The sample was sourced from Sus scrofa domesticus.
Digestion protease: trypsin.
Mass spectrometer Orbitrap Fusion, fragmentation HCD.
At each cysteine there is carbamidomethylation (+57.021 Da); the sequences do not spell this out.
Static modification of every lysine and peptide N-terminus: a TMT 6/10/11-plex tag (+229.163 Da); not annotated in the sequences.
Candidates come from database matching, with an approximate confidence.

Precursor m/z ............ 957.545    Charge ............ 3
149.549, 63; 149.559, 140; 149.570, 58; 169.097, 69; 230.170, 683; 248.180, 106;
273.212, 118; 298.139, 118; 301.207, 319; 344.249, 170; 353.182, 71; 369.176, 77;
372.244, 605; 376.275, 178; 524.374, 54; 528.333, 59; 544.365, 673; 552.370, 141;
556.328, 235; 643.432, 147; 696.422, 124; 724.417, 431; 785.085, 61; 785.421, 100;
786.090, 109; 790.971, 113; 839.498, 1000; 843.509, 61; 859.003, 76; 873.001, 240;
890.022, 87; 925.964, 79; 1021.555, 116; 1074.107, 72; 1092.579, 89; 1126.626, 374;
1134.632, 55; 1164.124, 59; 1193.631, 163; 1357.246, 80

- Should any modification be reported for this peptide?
  No, none.

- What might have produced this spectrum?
  AAPSPAPAEATPPKPGEAEVPAK (high, 99%)

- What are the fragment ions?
  - 169.097: int(AP)
- 230.170: tag ion
- 273.212: a1
- 298.139: int(PAE)
- 301.207: b1
- 344.249: a2
- 353.182: int(APSP)
- 369.176: int(APAE)
- 372.244: b2
- 376.275: y1
- 528.333: a4
- 544.365: y3
- 552.370: int(PPK)
- 556.328: b4
- 643.432: y4
- 696.422: a6
- 724.417: b6
- 790.971: y11^2
- 839.498: y12^2
- 843.509: y6
- 873.001: b14^2
- 890.022: y13^2
- 1021.555: b9
- 1074.107: y17^2
- 1092.579: b10
- 1126.626: y9
- 1164.124: b20^2
- 1193.631: b11

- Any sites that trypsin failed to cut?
  Zero missed sites.

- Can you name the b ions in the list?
  b1, b2, b4, b6, b9, b10, b11, b14 and b20.

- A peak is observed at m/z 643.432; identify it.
  The annotation at m/z 643.432 is y4, which stands for the last 4 residues (VPAK), charge 1+.

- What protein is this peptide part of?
  BAG family molecular chaperone regulator 3 (BAG3, A0A0B8RTW8), residues 398 to 420.